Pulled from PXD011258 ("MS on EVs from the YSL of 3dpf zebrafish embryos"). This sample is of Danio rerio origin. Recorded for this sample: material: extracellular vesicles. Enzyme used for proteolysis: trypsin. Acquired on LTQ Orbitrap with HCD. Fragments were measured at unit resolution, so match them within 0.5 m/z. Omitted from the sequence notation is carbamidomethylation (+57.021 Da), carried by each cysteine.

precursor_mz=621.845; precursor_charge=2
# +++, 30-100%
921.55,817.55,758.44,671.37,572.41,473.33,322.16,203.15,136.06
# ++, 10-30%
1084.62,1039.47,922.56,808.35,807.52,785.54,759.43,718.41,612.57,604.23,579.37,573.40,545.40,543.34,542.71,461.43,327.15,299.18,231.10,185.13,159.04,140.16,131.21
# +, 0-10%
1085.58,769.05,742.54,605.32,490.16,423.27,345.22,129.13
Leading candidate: SAYYSVVGLRK (prob. 99%)
Mods: none | Formula: C57H91N15O16 | Calculated mass: 1241.6768 Da | Matched intensity: 61% | Backbone bonds with an ion: 6 of 10 | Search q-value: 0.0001 | Source protein: Dolichyl-diphosphooligosaccharide--protein glycosyltransferase subunit 2 isoform X1 (rpn2, A0AC58GPH3) | Species: Danio rerio
Assignments:
- y4, 473.33
- y5, 572.41
- y6, 671.37
- y7, 758.44
- y8, 921.55
- y8(2+), 461.43
- y9, 1084.62
- b2, 159.04
- b3, 322.16
- y1-18, 129.13
- a2, 131.21
- Y immonium, 136.06
- y5+i, 573.40
- y7+i, 759.43
- y8+i, 922.56
- y9+i, 1085.58